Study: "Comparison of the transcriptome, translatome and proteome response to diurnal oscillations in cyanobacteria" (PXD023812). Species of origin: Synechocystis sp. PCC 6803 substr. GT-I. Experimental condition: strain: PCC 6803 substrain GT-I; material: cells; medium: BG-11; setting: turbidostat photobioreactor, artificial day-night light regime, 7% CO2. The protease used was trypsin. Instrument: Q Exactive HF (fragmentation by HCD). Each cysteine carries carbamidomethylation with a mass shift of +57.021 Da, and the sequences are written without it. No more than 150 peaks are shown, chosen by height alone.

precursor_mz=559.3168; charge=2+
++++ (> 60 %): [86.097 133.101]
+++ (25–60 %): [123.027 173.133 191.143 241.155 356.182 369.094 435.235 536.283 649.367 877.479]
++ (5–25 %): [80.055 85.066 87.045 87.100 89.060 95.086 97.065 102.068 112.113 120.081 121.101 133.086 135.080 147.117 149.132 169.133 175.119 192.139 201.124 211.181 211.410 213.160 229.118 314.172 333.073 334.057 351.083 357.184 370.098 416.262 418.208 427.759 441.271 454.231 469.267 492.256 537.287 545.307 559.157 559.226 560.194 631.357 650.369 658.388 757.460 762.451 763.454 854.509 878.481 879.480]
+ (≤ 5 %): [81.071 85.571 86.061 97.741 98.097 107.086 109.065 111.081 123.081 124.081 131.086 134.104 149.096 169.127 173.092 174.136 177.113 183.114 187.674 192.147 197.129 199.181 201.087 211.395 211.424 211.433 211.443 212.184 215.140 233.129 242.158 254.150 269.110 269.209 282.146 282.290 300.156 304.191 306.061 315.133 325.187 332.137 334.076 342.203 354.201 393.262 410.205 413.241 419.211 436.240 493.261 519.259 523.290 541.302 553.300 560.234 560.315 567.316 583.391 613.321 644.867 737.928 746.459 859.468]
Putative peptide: [+27.9949]-VIDLLTPYR
Estimated probability: 0.85
PTMs: formylation on the N-terminus; Chemical formula: C52H84N12O15; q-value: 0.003; From protein: ATP synthase subunit beta (atpD, P26527); Organism: Synechocystis sp.; Residues the ladder does not order: V1-I2, P7-Y8
Ion assignments: Imm-L/I = 86.097 | Imm-L/I 13C = 87.100 | y1+ = 175.119 | a2+ = 213.160 | b2+ = 241.155 | b2+ 13C = 242.158 | y5++ = 325.187 | internal-IDL = 342.203 | b3+ = 356.182 | b3+ 13C = 357.184 | y3-NH3+ = 418.208 | y3-NH3+ 13C = 419.211 | y3+ = 435.235 | y3+ 13C = 436.240 | a4+ = 441.271 | b4+ = 469.267 | y4-NH3+ = 519.259 | y4+ = 536.283 | y4+ 13C = 537.287 | y5-H2O+ = 631.357 | y5+ = 649.367 | y5+ 13C = 650.369 | y6+ = 762.451 | y6+ 13C = 763.454 | y7-H2O+ = 859.468 | y7+ = 877.479 | y7+ 13C = 878.481 | y7+ 13C2 = 879.480